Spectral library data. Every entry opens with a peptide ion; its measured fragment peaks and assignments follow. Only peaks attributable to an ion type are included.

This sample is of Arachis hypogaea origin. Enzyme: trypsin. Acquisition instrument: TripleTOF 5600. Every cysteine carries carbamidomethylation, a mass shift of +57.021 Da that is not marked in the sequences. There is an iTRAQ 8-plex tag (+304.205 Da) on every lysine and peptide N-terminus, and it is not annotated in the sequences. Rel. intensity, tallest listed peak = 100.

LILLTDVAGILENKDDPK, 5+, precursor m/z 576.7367
418.289  100.00 (b1)
531.375  87.94 (b2)
548.360  61.82 (y2)
644.460  35.52 (b3)
973.631  35.33 (b6)
316.143  20.89 (int. TDV)
305.205  20.01 (whole tag)
757.531  16.96 (b4)
274.684  15.73 (y2 2+)
390.301  14.44 (a1)
451.318  14.44 (y1)
187.105  10.38 (int. DV-CO)
503.377  10.38 (a2)
663.380  10.31 (y3)
215.097  9.16 (int. DV)
171.111  8.58 (int. VA)
199.176  8.16 (int. IL-CO)
227.172  7.74 (int. IL)
530.347  7.74 (y2-H2O)
616.470  7.58 (a3)
904.503  7.49 (y11 2+)
419.299  6.51 (b1 13C)
Assignment confidence: confident

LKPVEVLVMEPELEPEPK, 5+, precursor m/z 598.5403
451.314  100.00 (y1)
1274.823  73.29 (b6)
1387.906  67.58 (b7)
1175.778  51.42 (b5)
305.211  39.82 (whole tag)
418.291  37.43 (b1)
548.367  35.28 (y2)
1486.966  35.28 (b8)
774.457  26.29 (y4)
1046.695  21.89 (b4)
1747.062  20.80 (b10)
850.598  16.70 (b2)
340.179  13.93 (int. PEL)
Assignment confidence: confident

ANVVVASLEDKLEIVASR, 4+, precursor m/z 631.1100
490.289  100.00 (b2)
589.356  78.27 (b3)
376.245  24.94 (b1)
787.468  17.53 (y7)
561.372  13.39 (a3)
674.381  11.44 (y6)
175.120  8.76 (y1)
1219.769  8.15 (y8)
432.256  7.57 (y4)
1463.831  7.54 (y10)
243.132  6.84 (int. LE)
1735.013  6.69 (b11)
462.295  6.67 (a2)
918.032  6.39 (y14 2+ 13C)
305.211  6.30 (whole tag)
333.193  6.09 (y3)
173.128  5.98 (int. SL-CO)
917.543  5.95 (y14 2+)
927.559  5.92 (b7-H2O)
688.426  5.63 (b4)
1663.987  4.60 (y12)
545.349  4.50 (y5)
915.547  4.29 (b12-H2O 2+)
245.122  4.18 (y2-NH3)
171.113  3.89 (int. VA)
656.370  3.88 (y6-H2O)
660.430  3.69 (a4)
859.498  3.69 (b11-NH3 2+)
143.118  3.56 (int. VA-CO)
201.125  3.43 (int. SL)
258.149  3.41 (int. VAS)
548.329  3.40 (int. DK)
787.498  3.25 (b5)
240.133  3.12 (int. VAS-H2O)
Assignment confidence: confident

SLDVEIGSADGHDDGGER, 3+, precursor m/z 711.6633
620.350  100.00 (b3)
418.202  68.85 (y4)
392.245  45.61 (b1)
110.072  45.48 (immonium H)
648.265  36.60 (y6)
719.433  34.64 (b4)
842.349  33.42 (y8)
175.121  33.23 (y1)
1172.456  29.37 (y12)
848.478  26.95 (b5)
533.224  23.25 (y5)
1028.409  22.53 (y10)
1115.420  17.09 (y11)
1285.566  12.26 (y13)
229.122  12.20 (int. LD)
1018.550  10.96 (b7)
961.561  10.39 (b6)
479.190  10.10 (y9 2+)
586.728  9.78 (y12 2+)
785.332  8.80 (y7)
957.364  8.58 (y9)
Assignment confidence: confident

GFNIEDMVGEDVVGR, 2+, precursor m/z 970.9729
961.487  100.00 (y9)
430.279  75.18 (y4)
362.232  49.56 (b1)
623.346  47.96 (b3)
980.484  31.37 (b6)
545.310  26.82 (y5)
731.356  24.32 (y7)
509.303  21.82 (b2)
736.437  19.36 (b4)
481.306  18.26 (a2)
1318.638  18.01 (y12)
1432.656  17.60 (y13)
865.463  17.25 (b5)
1205.543  16.62 (y11)
1111.552  14.74 (b7)
232.141  14.26 (y2)
1076.510  14.02 (y10)
175.119  12.96 (y1)
830.444  11.62 (y8)
708.434  11.34 (a4)
1210.599  10.05 (b8)
1077.497  9.58 (y10 13C)
962.440  9.30 (p-NH3 2+)
331.208  8.77 (y3)
401.161  7.97 (int. VGED)
961.970  7.39 (p-H2O 2+)
314.189  7.16 (y3-NH3)
962.957  7.15 (p-NH3 2+ 13C)
1415.645  6.85 (y13-NH3)
215.114  6.35 (y2-NH3)
1187.541  5.80 (y11-H2O)
Assignment confidence: confident

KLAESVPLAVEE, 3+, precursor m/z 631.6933
259.094  100.00 (y2-H2O)
569.356  82.52 (b5 2+)
1236.776  75.73 (b6)
1218.749  66.16 (b6-H2O)
560.344  60.01 (b5-H2O 2+)
1050.659  51.81 (b4)
1208.774  45.43 (a6)
921.622  42.48 (b3)
211.143  41.33 (int. PL)
282.181  41.11 (int. PLA)
183.148  40.48 (int. PL-CO)
148.060  33.67 (y1)
618.868  33.06 (b6 2+)
1517.924  32.10 (b9)
737.508  30.83 (b1)
723.955  28.05 (b8 2+)
850.584  27.88 (b2)
130.049  25.98 (y1-H2O)
525.849  17.61 (b4 2+)
102.055  16.04 (immonium E)
667.403  14.11 (b7 2+)
1137.718  13.95 (b5)
1119.692  11.74 (b5-H2O)
Assignment confidence: confident